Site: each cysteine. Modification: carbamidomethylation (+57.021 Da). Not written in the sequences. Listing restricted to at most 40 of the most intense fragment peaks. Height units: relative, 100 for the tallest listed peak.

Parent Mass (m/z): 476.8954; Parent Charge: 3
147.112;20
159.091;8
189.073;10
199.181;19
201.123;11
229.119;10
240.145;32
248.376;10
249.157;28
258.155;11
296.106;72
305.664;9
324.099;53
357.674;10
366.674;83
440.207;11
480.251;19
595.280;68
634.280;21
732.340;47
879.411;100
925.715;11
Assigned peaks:
| m/z | ion |
|---|---|
| 480.25 | y4 |
| 595.28 | y5 |
| 732.34 | y6 |
| 366.67 | y6^2 |
| 879.41 | y7 |
| 440.21 | y7^2 |
| 296.11 | internal-CY-CO |
| 324.10 | internal-CY |
Top hit: ICYIFHDTFGR [highly likely, 90%]
PTMs: only the fixed ones; Formula: C66H93N17O17S; Calculated monoisotopic mass: 1427.6656 Da; Explained intensity: 68%; Bonds covered: 4 of 10; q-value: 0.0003; Protein: Dynamin-1-like protein drp-1 (drp-1, Q8WQC9); Organism: Caenorhabditis elegans; Neutral mass: 1427.664 Da; Residues the ladder does not order: I1-I4, T8-R11

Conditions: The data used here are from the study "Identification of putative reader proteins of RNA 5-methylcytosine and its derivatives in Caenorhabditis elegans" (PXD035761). organism=Caenorhabditis elegans. Sample conditions: material: whole worm lysate, RNA bait pulldown; time: gravid adult; medium: NGM plates with E. coli HB101. Protease for the digest: trypsin. The mass spectrometer used for acquisition was Q Exactive. Where isotope peaks gave a fragment's charge, it was converted to its singly charged m/z.